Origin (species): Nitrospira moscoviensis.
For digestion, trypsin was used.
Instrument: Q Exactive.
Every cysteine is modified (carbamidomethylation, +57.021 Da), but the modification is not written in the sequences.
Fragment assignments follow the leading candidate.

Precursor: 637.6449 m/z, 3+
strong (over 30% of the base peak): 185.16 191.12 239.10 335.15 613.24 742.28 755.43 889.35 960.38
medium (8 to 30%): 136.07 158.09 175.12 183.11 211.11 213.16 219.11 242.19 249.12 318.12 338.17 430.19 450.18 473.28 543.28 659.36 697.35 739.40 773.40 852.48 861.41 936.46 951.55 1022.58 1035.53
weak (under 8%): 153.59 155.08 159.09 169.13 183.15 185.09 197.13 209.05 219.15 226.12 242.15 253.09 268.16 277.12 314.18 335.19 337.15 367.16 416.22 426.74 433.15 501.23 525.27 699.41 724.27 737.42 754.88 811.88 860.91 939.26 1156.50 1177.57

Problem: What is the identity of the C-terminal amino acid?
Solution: R (arginine).

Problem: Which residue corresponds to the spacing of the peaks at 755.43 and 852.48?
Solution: The two peaks differ by 97.05; this matches proline (P), residue mass 97.05.

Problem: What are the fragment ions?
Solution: 136.07 is Imm-Y; 158.09 is y1-NH3+; 169.13 is PV-CO internal; 175.12 is y1+; 185.16 is a2+; 191.12 is AF-CO internal; 197.13 is PV internal; 213.16 is b2+; 219.11 is AF internal; 242.19 is LK internal; 249.12 is FE-CO internal; 268.16 is PVA internal; 277.12 is FE internal; 318.12 is y2-NH3+; 335.15 is y2+; 426.74 is b8++; 430.19 is KGED internal; 433.15 is y3-NH3+; 450.18 is y3+; 613.24 is y4+; 724.27 is y5-H2O+; 737.42 is b7-H2O+; 742.28 is y5+; 755.43 is b7+; 852.48 is b8+; 889.35 is y6+; 951.55 is b9+; 960.38 is y7+; 1022.58 is b10+; 1156.50 is y9+

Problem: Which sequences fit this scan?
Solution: LVLKGEDPVAFEYDCR
Conf.: 0.99

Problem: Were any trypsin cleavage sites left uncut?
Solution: 1, located after K4.

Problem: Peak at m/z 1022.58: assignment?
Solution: m/z 1022.58 corresponds to b10+, i.e. the first 10 residues (LVLKGEDPVA), charge 1+.

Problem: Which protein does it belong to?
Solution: Succinate dehydrogenase/fumarate reductase, Fe-S protein subunit (sdhB, A0A0K2GJ86), residues 44 to 59.

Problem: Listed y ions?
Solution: y1, y2, y3, y4, y5, y6, y7 and y9.